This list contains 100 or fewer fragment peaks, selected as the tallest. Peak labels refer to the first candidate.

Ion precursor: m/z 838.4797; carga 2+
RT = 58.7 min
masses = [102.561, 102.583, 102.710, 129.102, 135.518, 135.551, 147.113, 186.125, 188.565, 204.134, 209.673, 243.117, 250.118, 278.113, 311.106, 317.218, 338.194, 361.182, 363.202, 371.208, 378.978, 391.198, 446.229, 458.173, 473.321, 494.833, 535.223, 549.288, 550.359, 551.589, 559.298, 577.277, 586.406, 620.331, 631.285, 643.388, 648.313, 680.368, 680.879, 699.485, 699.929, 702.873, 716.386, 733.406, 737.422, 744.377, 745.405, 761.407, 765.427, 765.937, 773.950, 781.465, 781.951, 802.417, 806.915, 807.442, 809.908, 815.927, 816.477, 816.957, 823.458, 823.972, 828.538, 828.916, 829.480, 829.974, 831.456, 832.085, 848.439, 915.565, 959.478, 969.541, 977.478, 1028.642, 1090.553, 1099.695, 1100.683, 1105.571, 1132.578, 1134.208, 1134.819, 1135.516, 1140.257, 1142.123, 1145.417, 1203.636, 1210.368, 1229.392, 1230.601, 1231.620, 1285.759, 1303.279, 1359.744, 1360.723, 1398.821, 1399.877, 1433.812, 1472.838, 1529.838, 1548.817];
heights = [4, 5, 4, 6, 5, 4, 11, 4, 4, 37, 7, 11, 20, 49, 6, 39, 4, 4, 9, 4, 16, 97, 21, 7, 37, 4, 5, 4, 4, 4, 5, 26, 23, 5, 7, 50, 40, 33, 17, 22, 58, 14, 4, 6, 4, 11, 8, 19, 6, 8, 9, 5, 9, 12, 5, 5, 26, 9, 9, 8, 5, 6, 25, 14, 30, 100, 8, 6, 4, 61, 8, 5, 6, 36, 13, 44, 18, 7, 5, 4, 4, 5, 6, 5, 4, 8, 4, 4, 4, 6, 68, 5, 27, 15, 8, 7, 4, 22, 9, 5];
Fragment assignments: 147.113 = y1 +K, 204.134 = y2 +G, 317.218 = y3 +I, 473.321 = y4 +R, 586.406 = y5 +L, 699.485 = y6 +I, 828.538 = y7 +E, 915.565 = y8 +S, 1028.642 = y9 +L, 1099.695 = y10 +A, 1285.759 = y11 +W, 643.388 = y11²⁺, 1398.821 = y12 +I, 699.929 = y12²⁺, 781.465 = y13²⁺ +Y, 278.113 = b2 +NY, 391.198 = b3 +I, 577.277 = b4 +W, 648.313 = b5 +A, 761.407 = b6 +L, 848.439 = b7 +S, 977.478 = b8 +E, 1090.553 = b9 +I, 1203.636 = b10 +L, 1359.744 = b11 +R, 680.368 = b11²⁺, 1472.838 = b12 +I, 1529.838 = b13 +G, 765.427 = b13²⁺, 129.102 = y1-H2O, 186.125 = y2-H2O, 631.285 = b5-NH3, 744.377 = b6-NH3, 959.478 = b8-H2O, 250.118 = a2, 363.202 = a3, 733.406 = a6, 829.480 = p-H2O²⁺, 829.974 = p-NH3²⁺, 371.208 = int(IWA)
Peptide call: NYIWALSEILRIGK (99%)
Mods: none; Formula: C79H126N20O20; Backbone bonds with an ion: 13 of 13

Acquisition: Recorded for this sample: run type: standard. Acquired with HCD fragmentation. Origin: chemical peptide synthesis.